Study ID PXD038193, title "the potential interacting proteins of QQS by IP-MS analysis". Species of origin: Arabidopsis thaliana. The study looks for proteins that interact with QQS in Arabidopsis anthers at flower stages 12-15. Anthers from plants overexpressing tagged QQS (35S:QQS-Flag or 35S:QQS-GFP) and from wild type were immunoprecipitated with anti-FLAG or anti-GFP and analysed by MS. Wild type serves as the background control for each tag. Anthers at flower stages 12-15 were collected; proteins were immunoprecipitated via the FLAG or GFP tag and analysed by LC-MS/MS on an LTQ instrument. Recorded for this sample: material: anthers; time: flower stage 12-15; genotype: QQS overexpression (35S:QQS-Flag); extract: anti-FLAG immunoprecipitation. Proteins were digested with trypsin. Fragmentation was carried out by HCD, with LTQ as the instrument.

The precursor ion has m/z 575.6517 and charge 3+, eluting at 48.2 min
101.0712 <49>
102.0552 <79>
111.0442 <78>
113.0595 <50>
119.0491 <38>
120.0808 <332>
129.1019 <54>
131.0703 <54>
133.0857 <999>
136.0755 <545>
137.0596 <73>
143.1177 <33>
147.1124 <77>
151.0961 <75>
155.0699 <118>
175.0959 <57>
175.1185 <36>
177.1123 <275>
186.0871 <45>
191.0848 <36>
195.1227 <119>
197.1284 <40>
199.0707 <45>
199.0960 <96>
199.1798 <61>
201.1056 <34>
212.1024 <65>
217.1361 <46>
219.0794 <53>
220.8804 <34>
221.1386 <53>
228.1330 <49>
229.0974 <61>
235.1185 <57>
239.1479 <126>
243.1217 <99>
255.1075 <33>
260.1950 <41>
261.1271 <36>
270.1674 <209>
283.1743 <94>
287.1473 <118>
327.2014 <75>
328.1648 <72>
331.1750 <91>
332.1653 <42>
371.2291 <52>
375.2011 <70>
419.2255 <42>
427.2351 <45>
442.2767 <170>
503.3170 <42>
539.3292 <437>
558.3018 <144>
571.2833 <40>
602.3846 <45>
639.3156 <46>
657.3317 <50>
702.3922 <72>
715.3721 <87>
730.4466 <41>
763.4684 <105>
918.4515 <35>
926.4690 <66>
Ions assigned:
m/z 175.12: y1 +R
m/z 715.37: y6
m/z 926.47: y8 +PN
m/z 219.08: b2 +SM
m/z 332.17: b3 +L
m/z 191.08: a2
m/z 102.06: imm E
Likeliest peptide: SMLVAVVVPNPETVNR
Confidence in the match: 0.55
Measured neutral mass: 1723.933 Da